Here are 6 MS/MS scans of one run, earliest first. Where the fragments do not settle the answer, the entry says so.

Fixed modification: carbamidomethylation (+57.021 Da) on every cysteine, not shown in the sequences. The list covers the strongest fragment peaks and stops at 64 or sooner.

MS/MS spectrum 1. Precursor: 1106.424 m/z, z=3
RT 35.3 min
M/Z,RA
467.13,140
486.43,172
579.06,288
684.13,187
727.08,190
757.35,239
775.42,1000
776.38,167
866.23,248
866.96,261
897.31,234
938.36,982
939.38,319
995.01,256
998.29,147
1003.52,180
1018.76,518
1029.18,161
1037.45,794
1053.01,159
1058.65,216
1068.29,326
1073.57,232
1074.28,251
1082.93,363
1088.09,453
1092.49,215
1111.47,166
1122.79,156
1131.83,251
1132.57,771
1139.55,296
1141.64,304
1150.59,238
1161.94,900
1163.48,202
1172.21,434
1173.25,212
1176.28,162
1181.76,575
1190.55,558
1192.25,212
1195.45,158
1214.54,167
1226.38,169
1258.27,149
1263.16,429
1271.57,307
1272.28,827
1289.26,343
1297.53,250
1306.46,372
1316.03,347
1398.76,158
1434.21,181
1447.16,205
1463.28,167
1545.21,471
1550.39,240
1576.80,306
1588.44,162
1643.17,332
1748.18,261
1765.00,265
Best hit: NNPES[Phospho]DEETNT[Phospho]DEETEQSAVYSPSANTAK
Match probability: 0.35
Also possible: NNPES[Phospho]DEETNTDEET[Phospho]EQSAVYSPSANTAK, probability 0.20; NNPES[Phospho]DEETNTDEETEQS[Phospho]AVYSPSANTAK, probability 0.20; NNPES[Phospho]DEET[Phospho]NTDEETEQSAVYSPSANTAK, probability 0.15
From protein: Serine/threonine-protein kinase 33 (Stk33, Q924X7)
Fragment ions under the best match:
727.08  y14++
757.35  y8-H2O+
775.42  y8+
776.38  y8+ isotope
866.23  b7+
897.31  b8-H3PO4+ or y17-H2O++
938.36  y9+
939.38  y9+ isotope
998.29  b9-H3PO4+ or b16++
1037.45  y10+
1053.01  b17-H2O++
1111.47  y20++
1131.83  b19-H2O++
1141.64  b20-H3PO4++
1161.94  y21++
1190.55  b20++
1192.25  b10-H2O+
1195.45  y12+
1226.38  y22++
1263.16  b21-H2O++
1272.28  b21++
1306.46  b22-H2O++
1434.21  b25-H2O++
1545.21  y27++
1550.39  b27++

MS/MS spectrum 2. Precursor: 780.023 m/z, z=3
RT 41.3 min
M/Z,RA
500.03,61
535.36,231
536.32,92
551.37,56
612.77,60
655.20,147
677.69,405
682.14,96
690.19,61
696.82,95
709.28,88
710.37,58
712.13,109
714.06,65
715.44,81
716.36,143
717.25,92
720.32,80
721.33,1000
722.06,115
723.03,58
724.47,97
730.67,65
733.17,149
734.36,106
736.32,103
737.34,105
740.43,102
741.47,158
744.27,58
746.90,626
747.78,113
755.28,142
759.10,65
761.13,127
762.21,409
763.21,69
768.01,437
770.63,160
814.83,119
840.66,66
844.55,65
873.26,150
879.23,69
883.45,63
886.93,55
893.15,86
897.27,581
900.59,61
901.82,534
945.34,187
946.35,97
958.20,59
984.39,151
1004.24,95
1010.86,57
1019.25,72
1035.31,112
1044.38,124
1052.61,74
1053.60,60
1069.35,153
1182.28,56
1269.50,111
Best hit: YSPTSPTYSPTSPVYT[Phospho]PTSPK
Match probability: 0.45
Also possible: YSPTSPTYSPTSPVYTPTS[Phospho]PK, probability 0.40; YSPTSPTYSPTSPVYTPT[Phospho]SPK, probability 0.10
From protein: DNA-directed RNA polymerase II subunit RPB1 (Polr2a, P08775)
Fragment ions under the best match:
535.36  y9++
677.69  y12++
721.33  y13++
724.47  b14-H2O++
733.17  b14++
746.90  p-H3PO4+++
814.83  b15++
873.26  y7+
879.23  b8-H2O+
897.27  b8+
901.82  y16++
984.39  b9+
1004.24  b18++
1044.38  y19++
1069.35  y9+
1269.50  b12+

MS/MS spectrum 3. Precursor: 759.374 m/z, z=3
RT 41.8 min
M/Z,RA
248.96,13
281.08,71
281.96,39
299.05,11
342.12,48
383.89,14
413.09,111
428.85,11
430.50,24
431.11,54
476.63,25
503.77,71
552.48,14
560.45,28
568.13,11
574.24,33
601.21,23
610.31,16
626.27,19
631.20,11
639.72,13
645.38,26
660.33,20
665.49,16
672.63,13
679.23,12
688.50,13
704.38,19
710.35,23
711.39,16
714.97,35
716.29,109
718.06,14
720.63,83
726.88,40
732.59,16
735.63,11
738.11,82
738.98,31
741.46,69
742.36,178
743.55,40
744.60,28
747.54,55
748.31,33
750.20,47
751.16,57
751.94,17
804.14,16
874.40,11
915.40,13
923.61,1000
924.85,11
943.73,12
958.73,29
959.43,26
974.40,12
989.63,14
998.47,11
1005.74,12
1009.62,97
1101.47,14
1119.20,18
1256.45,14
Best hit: [Acetyl]-SETAPAASSTLVPAPVEKPSS[Phospho]K
Match probability: 0.45
Also possible: [Acetyl]-SETAPAASSTLVPAPVEKPS[Phospho]SK, probability 0.45
From protein: Histone H1t (H1-6, Q07133)
Fragment ions under the best match:
342.12  b3-H2O+
413.09  b4-H2O+
431.11  b4+
923.61  y18++
1009.62  y20++

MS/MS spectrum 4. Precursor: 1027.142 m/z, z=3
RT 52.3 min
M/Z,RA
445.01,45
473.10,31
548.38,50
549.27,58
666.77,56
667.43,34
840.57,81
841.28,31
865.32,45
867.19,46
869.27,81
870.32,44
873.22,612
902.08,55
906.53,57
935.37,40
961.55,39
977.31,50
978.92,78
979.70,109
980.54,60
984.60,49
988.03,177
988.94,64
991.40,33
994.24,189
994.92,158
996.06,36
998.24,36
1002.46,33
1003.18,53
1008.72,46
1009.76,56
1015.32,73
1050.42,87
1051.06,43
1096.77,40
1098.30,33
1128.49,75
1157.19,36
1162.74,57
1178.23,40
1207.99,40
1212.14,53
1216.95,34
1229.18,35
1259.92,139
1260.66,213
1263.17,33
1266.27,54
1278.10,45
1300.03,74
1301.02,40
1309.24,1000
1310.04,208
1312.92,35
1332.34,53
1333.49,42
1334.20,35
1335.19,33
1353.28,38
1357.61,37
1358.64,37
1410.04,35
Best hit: YLSVPPS[Phospho]PSISESRS[Phospho]PPEGDTTLFLSR
Match probability: 0.45
Also possible: YLSVPPS[Phospho]PSISESRSPPEGDTTLFLS[Phospho]R, probability 0.15; YLSVPPS[Phospho]PSISES[Phospho]RSPPEGDTTLFLSR, probability 0.10; YLSVPPS[Phospho]PSIS[Phospho]ESRSPPEGDTTLFLSR, probability 0.10
Fragment ions under the best match:
840.57  y23-H3PO4+++ or y22+++
873.22  y23+++
979.70  y17++
994.92  p-H3PO4+++
1128.49  y20++
1260.66  y22++
1309.24  y23++

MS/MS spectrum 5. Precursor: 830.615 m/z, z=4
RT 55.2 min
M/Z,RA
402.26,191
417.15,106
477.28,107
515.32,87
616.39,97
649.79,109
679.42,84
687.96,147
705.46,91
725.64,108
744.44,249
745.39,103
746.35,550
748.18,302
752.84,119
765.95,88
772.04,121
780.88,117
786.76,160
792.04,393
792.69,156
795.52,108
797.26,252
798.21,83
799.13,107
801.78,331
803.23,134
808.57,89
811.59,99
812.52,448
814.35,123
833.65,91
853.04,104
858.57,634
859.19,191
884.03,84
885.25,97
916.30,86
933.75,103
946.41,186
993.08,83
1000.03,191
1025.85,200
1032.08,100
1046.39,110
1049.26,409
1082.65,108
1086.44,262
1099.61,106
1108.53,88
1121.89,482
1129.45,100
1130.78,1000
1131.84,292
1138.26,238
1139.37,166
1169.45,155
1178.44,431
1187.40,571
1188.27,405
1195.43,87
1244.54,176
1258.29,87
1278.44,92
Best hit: LLGSSDDLS[Phospho]SDSEGHIAEES[Phospho]ALLSPQQAFR
Match probability: 0.25
Also possible: LLGSSDDLSS[Phospho]DSEGHIAEES[Phospho]ALLSPQQAFR, probability 0.15; LLGSSDDLSSDS[Phospho]EGHIAEES[Phospho]ALLSPQQAFR, probability 0.10; LLGSSDDLS[Phospho]SDS[Phospho]EGHIAEESALLSPQQAFR, probability 0.10
Fragment ions under the best match:
746.35  y6+
833.65  y7+
946.41  y8+
1032.08  y18++ or y28+++
1046.39  b20-H3PO4++
1121.89  b21-H2O++
1130.78  y10+
1131.84  y10+ isotope
1178.44  b22-H2O++
1187.40  b22++

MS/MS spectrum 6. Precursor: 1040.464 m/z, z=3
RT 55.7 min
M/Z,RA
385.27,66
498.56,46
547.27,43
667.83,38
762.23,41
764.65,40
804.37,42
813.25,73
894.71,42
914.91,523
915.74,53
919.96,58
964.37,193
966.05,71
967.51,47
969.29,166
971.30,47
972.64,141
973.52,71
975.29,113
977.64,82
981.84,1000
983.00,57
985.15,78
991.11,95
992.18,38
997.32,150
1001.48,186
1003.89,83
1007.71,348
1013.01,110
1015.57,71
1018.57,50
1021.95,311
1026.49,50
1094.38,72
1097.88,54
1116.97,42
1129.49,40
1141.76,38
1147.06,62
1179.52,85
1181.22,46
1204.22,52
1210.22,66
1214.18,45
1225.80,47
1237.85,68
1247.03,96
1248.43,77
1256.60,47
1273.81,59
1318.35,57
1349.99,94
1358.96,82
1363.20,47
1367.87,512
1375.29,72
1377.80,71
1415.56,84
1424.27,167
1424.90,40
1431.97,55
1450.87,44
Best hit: DSSQESQS[Phospho]GTVSDAELSCSGISSLEILPR
Match probability: 0.35
Also possible: DSSQESQSGT[Phospho]VSDAELSCSGISSLEILPR, probability 0.15; DSSQESQSGTVSDAELS[Phospho]CSGISSLEILPR, probability 0.10; DSSQESQSGTVS[Phospho]DAELSCSGISSLEILPR, probability 0.10
Fragment ions under the best match:
385.27  y3+
547.27  b5+
762.23  b7+
914.91  y17-H2O++ or y8+
967.51  y18++
969.29  b9-NH3+ or b19-H3PO4++
975.29  b18++
1007.71  p-H3PO4+++
1018.57  b19++
1097.88  b22-H3PO4++
1141.76  b23-H3PO4++
1147.06  b22++
1179.52  y22++
1247.03  b24++
1358.96  b26-H2O++
1367.87  b26++
1415.56  y26++ or b27-H2O++
1424.27  b28-H3PO4++

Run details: The sample was taken from Mus musculus. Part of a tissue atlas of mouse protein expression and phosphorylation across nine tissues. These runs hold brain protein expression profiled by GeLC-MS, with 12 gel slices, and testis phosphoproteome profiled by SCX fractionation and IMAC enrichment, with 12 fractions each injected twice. Recorded for this sample: run type: fraction series; material: testis; extract: phosphopeptides, SCX-IMAC enrichment; fraction: 3. The proteins underwent trypsin digestion. Instrument and fragmentation method: LTQ Orbitrap, CID. Expect fragment mass errors of up to 0.5 m/z.